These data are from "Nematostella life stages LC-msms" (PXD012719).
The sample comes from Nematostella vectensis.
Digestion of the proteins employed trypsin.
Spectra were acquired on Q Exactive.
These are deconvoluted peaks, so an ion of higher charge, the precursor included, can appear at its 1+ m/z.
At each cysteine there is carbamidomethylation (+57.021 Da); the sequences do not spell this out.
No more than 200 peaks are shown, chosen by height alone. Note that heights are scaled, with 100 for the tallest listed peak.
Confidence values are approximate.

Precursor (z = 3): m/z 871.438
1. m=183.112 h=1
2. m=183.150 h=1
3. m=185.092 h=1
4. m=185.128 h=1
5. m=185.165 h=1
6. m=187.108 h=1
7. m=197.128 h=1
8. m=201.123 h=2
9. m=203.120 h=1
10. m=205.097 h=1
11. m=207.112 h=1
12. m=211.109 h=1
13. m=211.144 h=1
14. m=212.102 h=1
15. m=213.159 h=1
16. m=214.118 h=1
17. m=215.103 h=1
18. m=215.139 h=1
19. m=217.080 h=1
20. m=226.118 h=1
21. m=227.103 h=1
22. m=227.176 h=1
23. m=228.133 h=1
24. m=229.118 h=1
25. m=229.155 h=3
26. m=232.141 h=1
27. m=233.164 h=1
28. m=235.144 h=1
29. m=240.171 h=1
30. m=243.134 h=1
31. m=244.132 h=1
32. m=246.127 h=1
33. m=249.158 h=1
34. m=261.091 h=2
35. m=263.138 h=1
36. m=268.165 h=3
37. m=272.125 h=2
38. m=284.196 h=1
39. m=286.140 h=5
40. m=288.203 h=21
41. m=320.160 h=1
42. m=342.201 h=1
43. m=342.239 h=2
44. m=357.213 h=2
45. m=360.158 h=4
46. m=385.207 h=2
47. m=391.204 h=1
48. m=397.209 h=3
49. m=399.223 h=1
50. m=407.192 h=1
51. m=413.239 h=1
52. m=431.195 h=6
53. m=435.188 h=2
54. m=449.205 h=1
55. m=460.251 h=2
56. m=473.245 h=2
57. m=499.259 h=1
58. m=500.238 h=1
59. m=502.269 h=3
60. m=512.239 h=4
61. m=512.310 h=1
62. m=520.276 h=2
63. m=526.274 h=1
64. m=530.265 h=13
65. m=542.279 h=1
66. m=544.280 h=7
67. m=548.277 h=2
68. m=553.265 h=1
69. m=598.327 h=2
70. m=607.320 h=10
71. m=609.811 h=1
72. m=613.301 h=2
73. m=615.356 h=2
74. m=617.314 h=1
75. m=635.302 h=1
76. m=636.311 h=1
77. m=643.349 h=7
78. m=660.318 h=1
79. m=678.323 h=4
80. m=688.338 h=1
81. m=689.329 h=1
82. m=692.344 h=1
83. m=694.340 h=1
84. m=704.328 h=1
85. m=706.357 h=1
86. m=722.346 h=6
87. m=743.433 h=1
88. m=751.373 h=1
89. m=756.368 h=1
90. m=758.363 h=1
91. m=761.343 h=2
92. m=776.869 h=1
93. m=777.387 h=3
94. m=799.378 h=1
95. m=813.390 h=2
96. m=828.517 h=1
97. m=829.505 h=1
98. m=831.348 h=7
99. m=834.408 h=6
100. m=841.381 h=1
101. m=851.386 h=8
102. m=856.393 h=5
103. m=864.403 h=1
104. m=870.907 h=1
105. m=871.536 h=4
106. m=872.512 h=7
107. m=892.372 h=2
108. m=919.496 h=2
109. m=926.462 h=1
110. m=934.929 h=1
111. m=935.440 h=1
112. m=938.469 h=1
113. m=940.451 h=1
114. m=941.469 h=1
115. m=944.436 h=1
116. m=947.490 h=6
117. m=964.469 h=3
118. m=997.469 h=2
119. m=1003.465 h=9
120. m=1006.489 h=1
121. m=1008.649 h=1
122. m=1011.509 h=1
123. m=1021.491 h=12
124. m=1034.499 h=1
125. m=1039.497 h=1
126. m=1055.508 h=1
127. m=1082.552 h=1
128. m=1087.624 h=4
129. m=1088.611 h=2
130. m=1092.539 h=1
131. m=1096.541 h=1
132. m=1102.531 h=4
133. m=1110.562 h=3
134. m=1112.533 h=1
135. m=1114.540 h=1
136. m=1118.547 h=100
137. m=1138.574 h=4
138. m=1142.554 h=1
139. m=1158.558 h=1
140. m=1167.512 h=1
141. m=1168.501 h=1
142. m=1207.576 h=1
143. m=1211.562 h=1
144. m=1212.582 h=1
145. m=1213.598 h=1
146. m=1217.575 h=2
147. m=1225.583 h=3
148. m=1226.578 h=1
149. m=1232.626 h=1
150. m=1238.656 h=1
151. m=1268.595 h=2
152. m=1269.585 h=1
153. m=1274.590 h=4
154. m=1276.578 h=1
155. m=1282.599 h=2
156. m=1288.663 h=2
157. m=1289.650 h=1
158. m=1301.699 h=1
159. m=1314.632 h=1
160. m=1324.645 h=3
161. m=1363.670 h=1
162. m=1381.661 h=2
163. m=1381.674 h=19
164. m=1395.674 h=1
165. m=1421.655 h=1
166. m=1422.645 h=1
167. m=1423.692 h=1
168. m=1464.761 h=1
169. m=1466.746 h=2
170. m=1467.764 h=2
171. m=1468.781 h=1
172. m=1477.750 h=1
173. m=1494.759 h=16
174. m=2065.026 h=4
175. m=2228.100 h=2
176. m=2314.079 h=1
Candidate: IGDVYPVGHTADVGIPGLEDFGDLR
Posterior probability: 99%
PTMs: none | Elemental formula: C117H178N30O38 | Calculated monoisotopic mass: 2611.2918 Da | Matched intensity: 58% | Protein match: Calponin-homology (CH) domain-containing protein (NEMVEDRAFT_v1g239614, A7RNL3) | Protein positions: 2246-2270 | Species: Nematostella vectensis | Order taken from the database: I1-D3, P6-H9, T10-A11, G22-D23, L24-R25
Matched peaks:
288.203: y2
460.251: y4
607.320: y5
722.346: y6
851.386: y7
964.469: y8
1021.491: y9
1118.547: y10
1288.663: y12
2065.026: y20
2228.100: y21
286.140: b3
385.207: b4
548.277: b5
938.469: b9
1110.562: b11
1225.583: b12
613.301: b12^2
1324.645: b13
1381.674: b14
1494.759: b15
636.311: y12-NH3^2
530.265: b5-H2O
1092.539: b11-H2O
1207.576: b12-H2O
1363.670: b14-H2O
1096.541: b22-H2O^2
357.213: a4
520.276: a5
183.150: int. IP-CO
187.108: int. DV-CO
197.128: int. PV
201.123: int. DL-CO
205.097: int. FG
211.144: int. IP
215.103: int. DV
215.139: int. LE-CO
229.118: int. DL
235.144: int. VY-CO
243.134: int. LE
263.138: int. VY
268.165: int. GIP
272.125: int. GDV
397.209: int. PGLE
435.188: int. GDVY
1226.578: b12 M+1